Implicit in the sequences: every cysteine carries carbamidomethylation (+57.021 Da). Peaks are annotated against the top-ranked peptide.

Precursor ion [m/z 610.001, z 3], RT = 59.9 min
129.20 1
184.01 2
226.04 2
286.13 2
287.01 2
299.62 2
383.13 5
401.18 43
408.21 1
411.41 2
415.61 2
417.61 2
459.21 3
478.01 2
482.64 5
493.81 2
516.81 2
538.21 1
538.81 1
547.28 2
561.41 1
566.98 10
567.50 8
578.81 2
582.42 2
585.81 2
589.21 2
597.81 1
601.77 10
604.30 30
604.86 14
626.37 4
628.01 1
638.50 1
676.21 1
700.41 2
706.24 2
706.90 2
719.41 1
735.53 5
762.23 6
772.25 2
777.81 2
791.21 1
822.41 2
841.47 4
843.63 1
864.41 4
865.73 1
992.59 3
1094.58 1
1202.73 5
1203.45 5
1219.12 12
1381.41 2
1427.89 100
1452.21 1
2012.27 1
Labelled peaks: 735.53 = y6+ | 864.41 = y7+ +E | 992.59 = y8+ +Q | 1202.73 = y10+ +PI | 601.77 = y10++ | 1427.89 = y12+ +PK | 566.98 = y14+++ +RD | 401.18 = b3+ +ERD | 626.37 = b5+ +PK | 482.64 = b8++ +PIQ | 547.28 = b9++ +E | 777.81 = b13++ | 383.13 = b3-H2O+ | 604.30 = prec-H2O+++
Best candidate: ERDPKPIQEEALFQK, probability 99%
Mods: none; Molecular formula: C81H130N22O26; Bonds covered: 7 of 14; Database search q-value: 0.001; Protein: Pterin-binding domain-containing protein (dnm_013350, A0A975BHW6); Location: 21-35; Organism: Desulfonema magnum; Measured neutral mass: 1826.981 Da; Order taken from the database: R2-D3, P4-K5, P6-I7, E10-F13, Q14-K15

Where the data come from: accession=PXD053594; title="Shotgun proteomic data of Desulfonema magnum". Source species: Desulfonema magnum str. Montpellier. Experimental condition: material: cells; medium: succinate; extract: whole-cell lysate, in-solution tryptic digest (shotgun). The digesting enzyme was trypsin. Acquisition instrument: Bruker Daltonics amaZon series. Fragment m/z values are accurate only to about 0.5.